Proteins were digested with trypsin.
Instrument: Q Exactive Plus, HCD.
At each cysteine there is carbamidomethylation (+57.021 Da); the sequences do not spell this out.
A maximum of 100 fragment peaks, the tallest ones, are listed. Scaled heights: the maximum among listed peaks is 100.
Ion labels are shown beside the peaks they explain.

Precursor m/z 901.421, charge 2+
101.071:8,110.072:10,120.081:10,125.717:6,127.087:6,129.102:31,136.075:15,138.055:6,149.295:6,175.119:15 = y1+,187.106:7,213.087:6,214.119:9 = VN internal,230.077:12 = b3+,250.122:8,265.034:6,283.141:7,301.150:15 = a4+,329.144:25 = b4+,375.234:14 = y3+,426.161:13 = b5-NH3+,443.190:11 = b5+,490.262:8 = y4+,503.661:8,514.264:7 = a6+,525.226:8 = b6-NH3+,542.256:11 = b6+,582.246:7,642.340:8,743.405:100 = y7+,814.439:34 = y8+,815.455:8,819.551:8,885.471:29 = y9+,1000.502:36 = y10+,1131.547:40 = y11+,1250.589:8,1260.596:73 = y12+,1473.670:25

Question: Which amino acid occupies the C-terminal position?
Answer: Arginine [R].

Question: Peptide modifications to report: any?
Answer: Nope.

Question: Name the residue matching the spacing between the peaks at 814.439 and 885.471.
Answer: The gap is 71.032, which matches alanine (A), residue mass 71.037.

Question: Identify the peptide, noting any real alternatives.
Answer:
1) GGDVNVEMDAAPGVDLSR, 99%

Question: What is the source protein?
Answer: Keratin, type I cytoskeletal 14 (KRT14, P02533), residues 265 to 282; it is shared, with other genes numbering 1.

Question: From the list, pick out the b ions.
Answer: b3, b4, b5 and b6.